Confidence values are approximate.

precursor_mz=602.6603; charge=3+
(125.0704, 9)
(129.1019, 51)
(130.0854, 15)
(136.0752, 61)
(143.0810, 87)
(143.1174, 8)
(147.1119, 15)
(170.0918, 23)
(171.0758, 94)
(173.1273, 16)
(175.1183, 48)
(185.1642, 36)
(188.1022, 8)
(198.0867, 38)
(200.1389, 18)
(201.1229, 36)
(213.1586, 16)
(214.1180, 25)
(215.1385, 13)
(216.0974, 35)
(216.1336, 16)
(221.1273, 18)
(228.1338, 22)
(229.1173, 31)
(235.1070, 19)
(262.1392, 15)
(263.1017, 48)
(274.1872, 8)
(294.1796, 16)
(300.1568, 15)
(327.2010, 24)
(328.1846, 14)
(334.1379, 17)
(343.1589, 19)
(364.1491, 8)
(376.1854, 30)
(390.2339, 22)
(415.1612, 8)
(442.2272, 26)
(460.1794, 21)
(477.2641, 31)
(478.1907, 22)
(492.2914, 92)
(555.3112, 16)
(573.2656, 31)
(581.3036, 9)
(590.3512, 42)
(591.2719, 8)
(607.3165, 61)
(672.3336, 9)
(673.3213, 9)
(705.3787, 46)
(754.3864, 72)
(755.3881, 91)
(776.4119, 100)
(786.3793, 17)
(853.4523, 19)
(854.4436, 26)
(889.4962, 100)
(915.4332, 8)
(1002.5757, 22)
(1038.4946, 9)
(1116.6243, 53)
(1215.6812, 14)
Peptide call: [+57.0215]-GTFDLVNILADLSKDK, probability 55% / none of these, probability 45%
Observed mass: 1804.959 Da
Interpreted peaks: 776.4119 (y(7)), 889.4962 (y(8)), 1116.6243 (y(10)), 129.1019 (y(1)-H2O), 705.3787 (y(6)), 590.3512 (y(5)), 198.0867 (b(2)-H2O), 216.0974 (b(2)), 477.2641 (y(4)), 573.2656 (b(5)-H2O), 376.1854 (int(FDL)), 442.2272 (int(DLVN)), 327.2010 (int(LVN)), 390.2339 (y(3)), 478.1907 (b(4)), 1002.5757 (y(9)), 460.1794 (b(4)-H2O), 786.3793 (b(7)-H2O), 147.1119 (y(1)), 262.1392 (y(2)), 130.0854 (y(1)-NH3), 300.1568 (int(LAD)), 328.1846 (int(DLV)), 1215.6812 (y(11)), 672.3336 (b(6)-H2O), 591.2719 (b(5)), 188.1022 (a(2)), 364.1491 (int(TFD))

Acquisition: Sample from Phaeodactylum tricornutum. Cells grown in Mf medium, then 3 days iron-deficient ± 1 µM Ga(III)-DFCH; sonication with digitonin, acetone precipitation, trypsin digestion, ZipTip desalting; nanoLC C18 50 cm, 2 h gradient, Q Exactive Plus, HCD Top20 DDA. Conditions of this sample: material: cells. The sample was digested using trypsin. Recorded on Q Exactive Plus.